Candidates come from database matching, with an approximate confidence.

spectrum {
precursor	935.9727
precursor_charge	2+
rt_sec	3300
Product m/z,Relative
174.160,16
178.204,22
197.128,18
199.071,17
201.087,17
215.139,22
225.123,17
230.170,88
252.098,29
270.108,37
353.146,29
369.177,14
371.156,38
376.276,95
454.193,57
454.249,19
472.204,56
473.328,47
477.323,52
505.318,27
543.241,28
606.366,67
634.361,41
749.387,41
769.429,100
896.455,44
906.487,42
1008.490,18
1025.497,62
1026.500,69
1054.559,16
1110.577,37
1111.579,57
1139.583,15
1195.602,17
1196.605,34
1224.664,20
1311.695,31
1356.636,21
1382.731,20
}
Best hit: [+42.0106]-ASSTTASLGFHYETK[+229.1629] (99%)
Modifications: acetylation on the N-terminus and a TMT 6/10/11-plex tag on K15 | Monoisotopic mass: 1869.9311 Da | Source protein: Bcl-2-like protein 13 (Bcl2l13, P59017) | Residues: 2-16 | Taxon: Mus musculus | Neutral mass: 1869.931 Da | Residues whose order the peaks leave open: A1-S2, S3-L8, G9-F10
Peak labels: 201.09 b2; 230.17 intact tag; 270.11 b3-H2O; 371.16 b4-H2O; 376.28 y1; 472.20 b5-H2O; 477.32 y2; 543.24 b6-H2O; 606.37 y3; 769.43 y4; 906.49 y5; 1110.58 y7

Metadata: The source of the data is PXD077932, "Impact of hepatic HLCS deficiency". The sample analysed here came from Mus musculus. Recorded for this sample: run type: fraction series; material: liver; genotype: Hlcs floxed; time: 24 h fasted; tmt mix: eGFP-injected control and iCre-injected Hlcs liver knockout; fraction: 16. enzyme=trypsin. Run on Orbitrap Fusion Lumos, fragmented with HCD.